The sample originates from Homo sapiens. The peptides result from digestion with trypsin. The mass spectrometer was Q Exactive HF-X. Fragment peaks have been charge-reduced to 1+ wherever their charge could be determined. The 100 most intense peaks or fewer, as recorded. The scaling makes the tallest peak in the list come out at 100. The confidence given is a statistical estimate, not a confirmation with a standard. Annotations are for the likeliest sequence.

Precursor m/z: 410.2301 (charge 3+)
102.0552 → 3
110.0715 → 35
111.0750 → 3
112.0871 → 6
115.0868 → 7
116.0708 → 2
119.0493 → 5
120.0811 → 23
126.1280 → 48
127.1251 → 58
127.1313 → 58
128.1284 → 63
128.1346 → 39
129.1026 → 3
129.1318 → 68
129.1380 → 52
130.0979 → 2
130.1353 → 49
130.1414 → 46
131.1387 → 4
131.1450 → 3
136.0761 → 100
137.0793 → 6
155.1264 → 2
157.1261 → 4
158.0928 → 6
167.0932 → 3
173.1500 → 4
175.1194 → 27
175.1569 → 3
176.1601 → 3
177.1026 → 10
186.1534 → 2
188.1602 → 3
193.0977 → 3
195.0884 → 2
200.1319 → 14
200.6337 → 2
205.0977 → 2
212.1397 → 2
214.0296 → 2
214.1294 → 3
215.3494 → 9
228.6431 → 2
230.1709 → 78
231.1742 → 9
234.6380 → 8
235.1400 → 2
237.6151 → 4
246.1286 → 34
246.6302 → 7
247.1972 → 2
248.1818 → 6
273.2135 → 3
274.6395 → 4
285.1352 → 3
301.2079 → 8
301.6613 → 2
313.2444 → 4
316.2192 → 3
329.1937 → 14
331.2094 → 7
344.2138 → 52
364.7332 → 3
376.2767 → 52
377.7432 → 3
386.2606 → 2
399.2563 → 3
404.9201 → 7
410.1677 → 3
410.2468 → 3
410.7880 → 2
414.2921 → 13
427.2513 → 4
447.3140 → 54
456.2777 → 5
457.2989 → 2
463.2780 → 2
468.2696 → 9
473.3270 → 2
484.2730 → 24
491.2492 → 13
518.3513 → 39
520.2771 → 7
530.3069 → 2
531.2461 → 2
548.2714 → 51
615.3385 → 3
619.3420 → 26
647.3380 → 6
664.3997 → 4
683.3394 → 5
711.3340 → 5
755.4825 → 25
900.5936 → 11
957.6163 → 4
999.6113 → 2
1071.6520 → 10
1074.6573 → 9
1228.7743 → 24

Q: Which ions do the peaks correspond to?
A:
126.13 → reporter ion
127.13 → reporter ion
127.13 → reporter ion
128.13 → reporter ion
128.13 → reporter ion
129.13 → reporter ion
129.14 → reporter ion
130.14 → reporter ion
130.14 → reporter ion
131.14 → reporter ion
131.15 → reporter ion
136.08 → immonium Y
137.08 → immonium Y iso1
230.17 → cleaved tag
231.17 → cleaved tag iso1
316.22 → a1
344.21 → b1
376.28 → y1
427.25 → b2-CH4SO
447.31 → y2
484.27 → b3-CH4SO
491.25 → b2
518.35 → y3
520.28 → a3
531.25 → b3-NH3
548.27 → b3
647.34 → b4-CH4SO
683.34 → a4
711.33 → b4

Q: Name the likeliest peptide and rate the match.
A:
#1 [TMT6plex]-NM[Oxidation]GYAAK[TMT6plex] [confident, 99%]

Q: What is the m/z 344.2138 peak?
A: mz=344.2138; ion=b1; description=the first residue (N), charge 1+

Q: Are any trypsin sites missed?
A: Zero missed sites.